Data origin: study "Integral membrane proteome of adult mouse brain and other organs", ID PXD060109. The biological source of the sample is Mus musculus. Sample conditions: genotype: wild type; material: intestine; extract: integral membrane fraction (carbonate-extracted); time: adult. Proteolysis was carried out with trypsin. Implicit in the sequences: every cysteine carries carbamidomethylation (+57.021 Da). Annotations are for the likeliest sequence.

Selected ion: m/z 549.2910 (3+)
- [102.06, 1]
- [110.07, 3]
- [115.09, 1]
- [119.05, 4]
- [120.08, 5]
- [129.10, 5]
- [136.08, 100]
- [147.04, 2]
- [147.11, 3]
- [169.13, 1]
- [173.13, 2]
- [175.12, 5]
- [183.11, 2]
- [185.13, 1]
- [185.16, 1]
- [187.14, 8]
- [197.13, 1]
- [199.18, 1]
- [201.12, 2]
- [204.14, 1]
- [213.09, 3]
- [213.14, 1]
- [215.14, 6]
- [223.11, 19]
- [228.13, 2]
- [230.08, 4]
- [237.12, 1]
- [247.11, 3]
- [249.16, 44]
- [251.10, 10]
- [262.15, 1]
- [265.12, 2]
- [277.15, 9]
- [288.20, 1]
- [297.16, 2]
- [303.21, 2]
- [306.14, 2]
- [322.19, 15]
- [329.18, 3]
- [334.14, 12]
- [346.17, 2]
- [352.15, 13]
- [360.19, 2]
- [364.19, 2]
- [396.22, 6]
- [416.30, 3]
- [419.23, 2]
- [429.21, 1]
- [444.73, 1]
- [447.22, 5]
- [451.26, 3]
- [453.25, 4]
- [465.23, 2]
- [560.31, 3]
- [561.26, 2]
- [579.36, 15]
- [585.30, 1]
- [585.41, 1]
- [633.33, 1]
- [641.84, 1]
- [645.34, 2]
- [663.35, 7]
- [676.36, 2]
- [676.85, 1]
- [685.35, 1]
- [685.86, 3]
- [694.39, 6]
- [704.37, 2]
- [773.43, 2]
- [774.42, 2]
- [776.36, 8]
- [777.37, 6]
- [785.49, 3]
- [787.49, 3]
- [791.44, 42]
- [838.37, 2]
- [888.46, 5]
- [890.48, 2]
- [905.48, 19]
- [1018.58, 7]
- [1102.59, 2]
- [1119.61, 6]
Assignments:
147.11,y1 +K
303.21,y2 +R
416.30,y3 +I
579.36,y4 +Y
694.39,y5 +D
791.44,y6 +P
396.22,y6(2+)
905.48,y7 +N
453.25,y7(2+)
1018.58,y8 +L
1119.61,y9 +T
560.31,y9(2+)
641.84,y10(2+) +Y
685.35,y11(2+) +S
277.15,b2 +YL
364.19,b3 +S
129.10,y1-H2O
773.43,y6-H2O
774.42,y6-NH3
888.46,y7-NH3
444.73,y7-NH3(2+)
1102.59,y9-NH3
633.33,y10-NH3(2+)
676.36,y11-H2O(2+)
676.85,y11-NH3(2+)
346.17,b3-H2O
249.16,a2
173.13,internal LS-CO
183.11,internal LS-H2O
187.14,internal TL-CO
197.13,internal TL-H2O
201.12,internal LS
213.09,internal PD
215.14,internal TL
223.11,internal SY-CO
228.13,internal LN
237.12,internal YT-CO
247.11,internal YT-H2O
251.10,internal SY
265.12,internal YT
329.18,internal TLN
334.14,internal SYT-H2O
352.15,internal SYT
465.23,internal LSYT
645.34,internal PDYIR
136.08,immonium Y
Top candidate: YLSYTLNPDYIRK
Confidence: near certain, 99%
Also possible: none in contention
Mods: none
Chemical formula: C77H116N18O22
Monoisotopic mass: 1644.8512 Da
Precursor mass error: +0.0 ppm
Bonds covered: 11 of 12
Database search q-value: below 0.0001
Measured neutral mass: 1644.851 Da